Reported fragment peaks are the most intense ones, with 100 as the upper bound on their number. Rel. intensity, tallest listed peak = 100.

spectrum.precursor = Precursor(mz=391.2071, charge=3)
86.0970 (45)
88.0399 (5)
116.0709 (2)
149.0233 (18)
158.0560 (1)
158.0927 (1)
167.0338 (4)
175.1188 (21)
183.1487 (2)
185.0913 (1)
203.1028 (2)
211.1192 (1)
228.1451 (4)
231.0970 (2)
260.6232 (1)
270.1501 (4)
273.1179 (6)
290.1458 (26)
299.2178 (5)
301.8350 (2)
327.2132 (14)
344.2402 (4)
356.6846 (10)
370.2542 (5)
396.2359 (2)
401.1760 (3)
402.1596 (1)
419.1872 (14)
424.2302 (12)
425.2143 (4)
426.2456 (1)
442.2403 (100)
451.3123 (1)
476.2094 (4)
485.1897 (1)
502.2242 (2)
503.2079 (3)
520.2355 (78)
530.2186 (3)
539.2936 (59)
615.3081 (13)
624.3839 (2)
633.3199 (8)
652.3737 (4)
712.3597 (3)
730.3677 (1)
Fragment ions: y1 (175.1188), y2 (290.1458), y3 (419.1872), y4 (520.2355), y4++ (260.6232), y5 (633.3199), y6 (730.3677), b2 (228.1451), b3 (327.2132), b4 (442.2403), b5 (539.2936), b5++ (270.1501), b6 (652.3737), y1-NH3 (158.0927), y2-NH3 (273.1179), y3-H2O (401.1760), y3-NH3 (402.1596), y4-H2O (502.2242), y4-NH3 (503.2079), y5-H2O (615.3081), y6-H2O (712.3597), y6-H2O++ (356.6846), b2-NH3 (211.1192), b4-H2O (424.2302), b4-NH3 (425.2143), a3 (299.2178), a6 (624.3839), int. TE-CO (203.1028), int. TE (231.0970), imm(L/I) (86.0970), imm(D) (88.0399)
Putative peptide: RAVDPLTEDR [firm, 99%]
Precursor error: +0.1 ppm; Explained intensity: 89%; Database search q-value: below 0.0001; Taxon: Sordaria macrospora; Observed mass: 1170.599 Da; Stretches of unproven order: R1-A2

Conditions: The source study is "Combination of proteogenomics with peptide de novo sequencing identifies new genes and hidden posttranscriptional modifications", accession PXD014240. The material is from Sordaria macrospora. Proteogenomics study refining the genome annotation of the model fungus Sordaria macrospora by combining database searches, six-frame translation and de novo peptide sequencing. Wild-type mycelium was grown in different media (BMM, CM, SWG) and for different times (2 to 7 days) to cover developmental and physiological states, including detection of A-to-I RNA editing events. Experimental condition: strain: R19027 (wild type); genotype: wild type; genome: PRJNA391581; material: mycelium; time: 7 days; medium: BMM liquid medium; method: trypsin digestion, pH 8. Protease used: trypsin.